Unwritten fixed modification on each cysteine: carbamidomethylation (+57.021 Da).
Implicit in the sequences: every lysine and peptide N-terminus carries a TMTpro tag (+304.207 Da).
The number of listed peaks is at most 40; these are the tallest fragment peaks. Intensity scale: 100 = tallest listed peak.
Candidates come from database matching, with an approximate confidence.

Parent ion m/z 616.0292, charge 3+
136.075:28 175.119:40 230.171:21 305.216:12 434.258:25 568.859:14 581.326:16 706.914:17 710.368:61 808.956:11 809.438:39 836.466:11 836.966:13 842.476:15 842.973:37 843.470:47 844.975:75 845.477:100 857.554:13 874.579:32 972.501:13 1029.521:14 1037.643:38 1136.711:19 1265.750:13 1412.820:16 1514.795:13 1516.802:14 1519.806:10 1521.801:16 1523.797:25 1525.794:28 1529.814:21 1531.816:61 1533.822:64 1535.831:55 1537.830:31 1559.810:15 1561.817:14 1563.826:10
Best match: EFEVYGPIKR
Reliability: high
Modified residues: only the fixed ones
Bonds covered: 7 of 9
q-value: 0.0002
Source protein: U1 small nuclear ribonucleoprotein 70 kDa (SNRNP70, P08621)
Location: 122-131
Peaks accounted for: 136.075: immonium Y; 175.119: y1; 305.216: cleaved tag; 434.258: b1; 568.859: y7^2; 581.326: b2; 706.914: y9^2; 710.368: b3; 809.438: b4; 857.554: y5-NH3; 874.579: y5; 972.501: b5; 1029.521: b6; 1037.643: y6; 1136.711: y7; 1265.750: y8; 1412.820: y9

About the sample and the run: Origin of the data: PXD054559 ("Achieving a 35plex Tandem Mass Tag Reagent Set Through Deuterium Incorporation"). Derived from Homo sapiens. Cell lysis in 8 M urea/EPPS, reduction (TCEP), alkylation (iodoacetamide), chloroform-methanol precipitation, Lys-C/trypsin digestion, TMTpro/TMTproD labelling with bridge channel, pooling, Sep-Pak desalting; Orbitrap Exploris 480 / Eclipse LC-MS/MS. Experimental condition: material: cells. The proteins underwent trypsin digestion. The fragmentation method was HCD.